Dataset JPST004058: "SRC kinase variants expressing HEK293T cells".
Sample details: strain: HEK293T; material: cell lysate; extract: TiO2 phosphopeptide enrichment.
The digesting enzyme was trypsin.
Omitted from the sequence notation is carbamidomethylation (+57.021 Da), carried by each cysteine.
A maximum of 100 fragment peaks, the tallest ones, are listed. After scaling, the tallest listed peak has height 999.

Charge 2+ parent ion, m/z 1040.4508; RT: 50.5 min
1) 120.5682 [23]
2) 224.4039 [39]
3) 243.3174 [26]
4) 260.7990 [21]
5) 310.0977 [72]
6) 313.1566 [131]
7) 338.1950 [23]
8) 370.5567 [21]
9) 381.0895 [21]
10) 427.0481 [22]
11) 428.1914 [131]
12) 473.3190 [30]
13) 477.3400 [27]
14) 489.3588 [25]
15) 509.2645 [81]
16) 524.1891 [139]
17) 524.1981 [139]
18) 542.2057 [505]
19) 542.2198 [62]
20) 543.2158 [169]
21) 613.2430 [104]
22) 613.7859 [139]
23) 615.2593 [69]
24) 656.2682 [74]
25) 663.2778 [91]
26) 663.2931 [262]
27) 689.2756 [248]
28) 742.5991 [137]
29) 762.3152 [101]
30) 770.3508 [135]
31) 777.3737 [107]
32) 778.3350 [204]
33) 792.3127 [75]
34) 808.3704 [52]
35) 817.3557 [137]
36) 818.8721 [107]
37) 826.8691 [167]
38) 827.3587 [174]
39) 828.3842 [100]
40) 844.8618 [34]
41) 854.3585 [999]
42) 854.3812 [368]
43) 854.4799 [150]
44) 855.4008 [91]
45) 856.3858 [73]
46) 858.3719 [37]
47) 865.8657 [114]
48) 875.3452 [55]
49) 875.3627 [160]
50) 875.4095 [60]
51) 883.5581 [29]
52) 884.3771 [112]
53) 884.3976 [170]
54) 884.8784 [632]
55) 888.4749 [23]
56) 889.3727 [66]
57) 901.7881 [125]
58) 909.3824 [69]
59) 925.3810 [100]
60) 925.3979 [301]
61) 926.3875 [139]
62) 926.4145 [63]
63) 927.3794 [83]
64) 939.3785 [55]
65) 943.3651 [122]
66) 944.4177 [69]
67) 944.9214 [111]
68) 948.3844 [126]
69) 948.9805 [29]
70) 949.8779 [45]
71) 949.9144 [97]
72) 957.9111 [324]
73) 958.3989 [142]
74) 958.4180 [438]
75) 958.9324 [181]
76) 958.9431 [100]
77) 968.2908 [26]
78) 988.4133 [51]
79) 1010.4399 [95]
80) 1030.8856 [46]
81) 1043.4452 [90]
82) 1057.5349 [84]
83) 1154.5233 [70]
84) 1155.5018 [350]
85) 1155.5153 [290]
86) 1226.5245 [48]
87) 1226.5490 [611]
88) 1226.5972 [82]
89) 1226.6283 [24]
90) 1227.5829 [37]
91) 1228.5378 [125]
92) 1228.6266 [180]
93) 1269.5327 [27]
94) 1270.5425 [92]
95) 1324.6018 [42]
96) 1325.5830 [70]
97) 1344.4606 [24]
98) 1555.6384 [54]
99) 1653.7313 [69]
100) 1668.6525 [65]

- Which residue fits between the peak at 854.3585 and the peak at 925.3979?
  The spacing of 71.0394 matches alanine (A), whose residue mass is 71.0371.

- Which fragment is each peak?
  313.1566 [y2+]; 542.2057 [int. PDDVD]; 613.7859 [b10++]; 656.2682 [b5+]; 689.2756 [int. PDDVDF]; 826.8691 [b14++]; 854.3585 [y7+]; 875.3627 [b15-H2O++]; 884.3771 [b15++]; 909.3824 [b7-H2O+]; 925.3979 [y8+]; 927.3794 [b7+]; 939.3785 [y15-H2O++]; 948.3844 [y15++]; 957.9111 [b16++]; 958.4180 [b16++ iso1]; 1155.5018 [b9+]; 1226.5490 [b10+]

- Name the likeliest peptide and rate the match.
  AIVEY[Phospho]RDLDAPDDVDFF
Estimated probability: 0.99

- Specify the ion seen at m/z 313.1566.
  For m/z 313.1566, the assignment is y2+: the last 2 residues (FF), charge 1+.

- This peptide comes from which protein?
  Serrate RNA effector molecule homolog (SRRT, Q9BXP5), residues 860 to 876.